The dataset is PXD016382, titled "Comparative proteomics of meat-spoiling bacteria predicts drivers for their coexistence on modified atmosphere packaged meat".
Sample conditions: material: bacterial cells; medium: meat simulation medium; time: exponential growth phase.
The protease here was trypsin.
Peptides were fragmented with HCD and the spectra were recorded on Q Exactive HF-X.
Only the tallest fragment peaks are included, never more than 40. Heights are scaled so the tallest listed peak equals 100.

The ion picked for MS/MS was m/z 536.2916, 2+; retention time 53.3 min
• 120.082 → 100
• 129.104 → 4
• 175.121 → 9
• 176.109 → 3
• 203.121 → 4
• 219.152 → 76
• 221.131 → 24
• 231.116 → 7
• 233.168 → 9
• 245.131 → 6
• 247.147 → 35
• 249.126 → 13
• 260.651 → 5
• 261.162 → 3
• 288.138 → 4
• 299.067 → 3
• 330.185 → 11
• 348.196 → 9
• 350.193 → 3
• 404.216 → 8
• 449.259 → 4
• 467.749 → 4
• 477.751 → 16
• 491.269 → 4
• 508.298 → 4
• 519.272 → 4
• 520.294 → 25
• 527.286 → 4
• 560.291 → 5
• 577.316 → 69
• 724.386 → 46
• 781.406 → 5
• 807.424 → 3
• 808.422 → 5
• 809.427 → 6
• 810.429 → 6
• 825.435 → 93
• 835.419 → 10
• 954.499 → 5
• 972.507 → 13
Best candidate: VFTFGPTFR, probability 99%
Molecular formula: C53H74N12O12
Intensity explained: 86%
Cleavages seen: 6 of 8
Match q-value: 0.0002
Precursor neutral mass: 1070.569 Da
Order not fixed by the main ion series: P6-F8
Assignments: imm(F) at 120.082 | y1 at 175.121 | a2 at 219.152 | internal FT-CO at 221.131 | internal FT-H2O at 231.116 | b2 at 247.147 | internal FT at 249.126 | y4^2 at 260.651 | b3-H2O at 330.185 | b3 at 348.196 | y7-H2O^2 at 404.216 | y8-H2O^2 at 477.751 | y4 at 520.294 | parent-H2O^2 at 527.286 | y5-NH3 at 560.291 | y5 at 577.316 | y6 at 724.386 | y7-H2O at 807.424 | y7 at 825.435 | y8-H2O at 954.499 | y8 at 972.507